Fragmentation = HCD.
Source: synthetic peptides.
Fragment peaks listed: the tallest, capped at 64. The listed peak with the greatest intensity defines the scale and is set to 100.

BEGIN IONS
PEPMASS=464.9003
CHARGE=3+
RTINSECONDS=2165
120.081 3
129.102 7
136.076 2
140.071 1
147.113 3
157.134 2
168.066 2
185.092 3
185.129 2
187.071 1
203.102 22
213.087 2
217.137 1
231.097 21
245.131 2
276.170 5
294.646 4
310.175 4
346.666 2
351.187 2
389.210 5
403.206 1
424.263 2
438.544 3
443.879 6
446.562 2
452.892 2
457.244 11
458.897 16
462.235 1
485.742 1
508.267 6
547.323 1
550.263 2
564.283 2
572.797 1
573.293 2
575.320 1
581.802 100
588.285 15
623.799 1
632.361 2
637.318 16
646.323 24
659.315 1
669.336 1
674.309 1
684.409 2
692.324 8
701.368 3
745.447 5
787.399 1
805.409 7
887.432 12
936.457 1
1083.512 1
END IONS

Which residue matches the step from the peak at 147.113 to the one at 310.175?
The two peaks differ by 163.062; this matches tyrosine (Y), residue mass 163.063.

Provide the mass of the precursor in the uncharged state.
In daltons, 1391.679, from (m/z − 1.00728) × 3.

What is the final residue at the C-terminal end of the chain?
That is lysine (K).

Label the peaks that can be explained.
147.113 (y1) | 310.175 (y2) | 457.244 (y3) | 588.285 (y4) | 294.646 (y4^2+) | 701.368 (y5) | 351.187 (y5^2+) | 887.432 (y7) | 508.267 (y8^2+) | 581.802 (y9^2+) | 646.323 (y10^2+) | 231.097 (b2) | 692.324 (b6) | 346.666 (b6^2+) | 805.409 (b7) | 403.206 (b7^2+) | 936.457 (b8) | 1083.512 (b9) | 623.799 (b10^2+) | 129.102 (y1-18) | 572.797 (y9-18^2+) | 573.293 (y9-17^2+) | 637.318 (y10-18^2+) | 213.087 (b2-18) | 674.309 (b6-18) | 787.399 (b7-18) | 203.102 (a2) | 458.897 (precursor-18^3+) | 187.071 (int GE) | 217.137 (int IM-28) | 245.131 (int IM) | 276.170 (int FK) | 462.235 (int EFKG) | 120.081 (F immonium) | 136.076 (Y immonium)

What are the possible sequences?
TEFKGEIMFYK
Confidence in the match: 99%

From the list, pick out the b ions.
b2, b6, b7, b8, b9 and b10.

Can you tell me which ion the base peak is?
What appears at m/z 581.802 is y9^2+, namely the last 9 residues (FKGEIMFYK), charge 2+.

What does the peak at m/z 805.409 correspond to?
The peak at m/z 805.409 is b7: the first 7 residues (TEFKGEI), charge 1+.

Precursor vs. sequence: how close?
The m/z calculates to 464.9005, so the error is -0.3 ppm.